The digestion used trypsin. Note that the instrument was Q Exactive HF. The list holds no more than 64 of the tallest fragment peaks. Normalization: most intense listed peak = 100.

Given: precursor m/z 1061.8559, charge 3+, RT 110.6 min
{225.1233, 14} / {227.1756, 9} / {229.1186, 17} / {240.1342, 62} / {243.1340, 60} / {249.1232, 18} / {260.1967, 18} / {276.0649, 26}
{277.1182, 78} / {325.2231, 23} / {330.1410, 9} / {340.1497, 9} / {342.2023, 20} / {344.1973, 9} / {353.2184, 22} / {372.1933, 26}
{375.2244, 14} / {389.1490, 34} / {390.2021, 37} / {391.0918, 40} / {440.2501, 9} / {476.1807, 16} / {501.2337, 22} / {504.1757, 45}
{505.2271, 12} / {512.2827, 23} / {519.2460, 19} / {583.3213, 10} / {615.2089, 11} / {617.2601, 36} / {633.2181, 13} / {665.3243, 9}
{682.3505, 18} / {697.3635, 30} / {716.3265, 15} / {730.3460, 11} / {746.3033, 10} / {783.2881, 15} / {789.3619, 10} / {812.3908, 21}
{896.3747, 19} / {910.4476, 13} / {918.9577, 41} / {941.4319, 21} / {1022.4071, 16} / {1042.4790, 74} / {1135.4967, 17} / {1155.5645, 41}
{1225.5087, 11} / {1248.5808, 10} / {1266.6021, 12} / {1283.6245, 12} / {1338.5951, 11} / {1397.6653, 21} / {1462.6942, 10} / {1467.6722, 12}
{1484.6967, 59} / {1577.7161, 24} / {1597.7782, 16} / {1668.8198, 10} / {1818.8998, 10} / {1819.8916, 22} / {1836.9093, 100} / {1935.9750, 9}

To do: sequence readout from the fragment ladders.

The precursor sits at m/z 1061.8559 with charge 3+, so the neutral mass is 3182.546 Da.

y series, reading in from the C-terminus, initial value water plus a proton (19.018):
y2 260.1967: +241.1789 = a gap consistent with K + L/I
y3 375.2244: +115.0277 = D
y4 512.2827: +137.0583 = H
y5 583.3213: +71.0386 = A
y6 697.3635: +114.0422 = N
y7 812.3908: +115.0273 = D
y8 941.4319: +129.0411 = E
y9 1042.4790: +101.0471 = T
y10 1155.5645: +113.0855 = L/I
y11 1283.6245: +128.0600 = Q
y12 1397.6653: +114.0408 = N
y13 1484.6967: +87.0314 = S
y14 1597.7782: +113.0815 = L/I
y15 1668.8198: +71.0416 = A
y17 1836.9093: +168.0895 = a gap consistent with A + P
y18 1935.9750: +99.0657 = V
Delta (MH+ - last y): 1247.58 = a stretch that the mass alone does not identify

Starting from a proton (1.007), the b series reads from the N-terminus:
b2 243.1340: +242.1267 = a gap consistent with E + L/I, or K + N
b3 390.2021: +147.0681 = F
b4 519.2460: +129.0439 = E
b(n) 1022.4071: +503.1611 = a stretch that the mass alone does not identify
b(n) 1135.4967: +113.0896 = L/I
b(n) 1248.5808: +113.0841 = L/I

From these steps alone: [gap 242.1267]FE[gap 503.1611]LLV[gap 168.0895]ALSNQLTEDNAHD[gap 241.1789]. L = Leu or Ile.

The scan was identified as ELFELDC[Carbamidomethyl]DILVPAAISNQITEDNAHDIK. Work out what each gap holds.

242.1267 Da is EL, whose residues add up to 242.127.
503.1611 Da is LDC[Carbamidomethyl]D, whose residues add up to 503.169.
168.0895 Da is PA, whose residues add up to 168.090.
241.1789 Da is IK, whose residues add up to 241.179.
Calculated mass 3182.544 Da; observed 3182.546 Da.

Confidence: almost certain
Annotated peaks: 225.1233 (b2-H2O) | 227.1756 (internal IL) | 229.1186 (internal LD) | 240.1342 (internal PAA) | 243.1340 (b2) | 249.1232 (internal FE-CO) | 260.1967 (y2) | 276.0649 (internal DC[Carbamidomethyl]) | 277.1182 (internal FE) | 330.1410 (internal SNQ) | 342.2023 (internal DIL) | 353.2184 (internal PAAI) | 372.1933 (b3-H2O) | 375.2244 (y3) | 389.1490 (internal LDC[Carbamidomethyl]) | 390.2021 (b3) | 391.0918 (internal DC[Carbamidomethyl]D) | 440.2501 (internal PAAIS) | 501.2337 (b4-H2O) | 504.1757 (internal LDC[Carbamidomethyl]D) | 505.2271 (internal FELD) | 512.2827 (y4) | 519.2460 (b4) | 583.3213 (y5) | 697.3635 (y6) | 812.3908 (y7) | 910.4476 (y17-NH3++) | 918.9577 (y17++) | 941.4319 (y8) | 1022.4071 (b8) | 1042.4790 (y9) | 1135.4967 (b9) | 1155.5645 (y10) | 1248.5808 (b10) | 1266.6021 (y11-NH3) | 1283.6245 (y11) | 1397.6653 (y12) | 1462.6942 (b26++) | 1467.6722 (y13-NH3) | 1484.6967 (y13) | 1597.7782 (y14) | 1668.8198 (y15) | 1818.8998 (y17-H2O) | 1819.8916 (y17-NH3) | 1836.9093 (y17) | 1935.9750 (y18)